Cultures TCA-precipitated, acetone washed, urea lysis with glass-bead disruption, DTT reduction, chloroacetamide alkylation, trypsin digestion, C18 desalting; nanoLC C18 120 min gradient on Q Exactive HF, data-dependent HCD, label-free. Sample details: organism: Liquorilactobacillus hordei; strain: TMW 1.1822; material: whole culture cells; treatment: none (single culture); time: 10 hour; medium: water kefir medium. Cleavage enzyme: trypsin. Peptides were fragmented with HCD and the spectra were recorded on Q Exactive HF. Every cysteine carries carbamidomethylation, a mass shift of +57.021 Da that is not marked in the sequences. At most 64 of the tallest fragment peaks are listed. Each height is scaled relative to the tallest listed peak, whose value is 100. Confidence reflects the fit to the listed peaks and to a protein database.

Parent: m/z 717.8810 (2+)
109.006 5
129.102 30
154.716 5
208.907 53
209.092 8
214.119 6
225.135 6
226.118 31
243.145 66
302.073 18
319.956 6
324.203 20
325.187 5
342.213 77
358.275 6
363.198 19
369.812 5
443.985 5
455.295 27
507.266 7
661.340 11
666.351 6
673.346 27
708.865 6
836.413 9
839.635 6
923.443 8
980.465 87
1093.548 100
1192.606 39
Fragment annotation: 363.20 = y3 +TSR, 836.41 = y8, 923.44 = y9 +S, 980.47 = y10 +G, 1093.55 = y11 +I, 1192.61 = y12 +V, 243.15 = b2 +NK, 342.21 = b3 +V, 455.30 = b4 +I, 225.14 = b2-H2O, 226.12 = b2-NH3, 324.20 = b3-H2O, 325.19 = b3-NH3
Best match: NKVIGSGTSLDTSR
Confidence in the match: probable, 90%
Modifications: none | Elemental formula: C58H103N19O23 | Calculated monoisotopic mass: 1433.7474 Da | Error: +0.0 ppm | Intensity explained: 70% | From protein: L-lactate dehydrogenase (ldh, A0A3Q8CCF5) | Order not shown by the fragments: N1-K2, G7-D11, T12-R14